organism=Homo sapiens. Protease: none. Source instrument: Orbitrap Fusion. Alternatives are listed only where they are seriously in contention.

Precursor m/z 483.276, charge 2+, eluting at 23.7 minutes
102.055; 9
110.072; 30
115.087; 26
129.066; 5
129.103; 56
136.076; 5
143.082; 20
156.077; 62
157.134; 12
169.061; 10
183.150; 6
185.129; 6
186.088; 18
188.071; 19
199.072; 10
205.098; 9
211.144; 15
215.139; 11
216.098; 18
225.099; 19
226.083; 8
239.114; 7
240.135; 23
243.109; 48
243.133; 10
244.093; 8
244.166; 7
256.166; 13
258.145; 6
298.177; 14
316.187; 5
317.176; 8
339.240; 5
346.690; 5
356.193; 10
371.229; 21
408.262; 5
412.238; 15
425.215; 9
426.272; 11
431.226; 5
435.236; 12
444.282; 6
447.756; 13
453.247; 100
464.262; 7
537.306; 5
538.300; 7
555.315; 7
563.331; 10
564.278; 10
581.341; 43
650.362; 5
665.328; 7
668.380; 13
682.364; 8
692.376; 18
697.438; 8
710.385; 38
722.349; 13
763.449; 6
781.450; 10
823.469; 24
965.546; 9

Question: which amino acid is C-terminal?
H (histidine).

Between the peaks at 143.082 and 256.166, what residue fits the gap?
It works out to 113.084, which fits leucine or isoleucine (L/I) (residue mass 113.084).

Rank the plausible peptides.
AALEKPLSH
Conf.: high, 99%

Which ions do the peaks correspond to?
102.055 Imm-E | 110.072 Imm-H | 115.087 a2 | 143.082 b2 | 156.077 y1 | 157.134 int(AL-CO) | 183.150 int(PL-CO) | 185.129 int(AL) | 211.144 int(PL) | 215.139 int(LE-CO) | 225.099 y2-H2O | 240.135 int(EK-H2O) | 243.109 y2 | 243.133 int(LE) | 256.166 b3 | 258.145 int(EK) | 298.177 int(PLS) | 339.240 int(KPL) | 346.690 y6-H2O++ | 356.193 y3 | 371.229 int(LEK) | 412.238 y7++ | 426.272 int(KPLS) | 435.236 y4-H2O | 447.756 y8++ | 453.247 y4 | 563.331 y5-H2O | 581.341 y5 | 692.376 y6-H2O | 710.385 y6 | 823.469 y7 | 965.546 precursor

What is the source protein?
Zinc finger MIZ domain-containing protein 1 (ZMIZ1, Q9ULJ6), residues 932 to 940.

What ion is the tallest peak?
It is y4 at m/z 453.247: the last 4 residues (PLSH), charge 1+.

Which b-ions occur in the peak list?
b2 and b3.

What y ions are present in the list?
y1, y2, y3, y4, y5, y6, y7 and y8.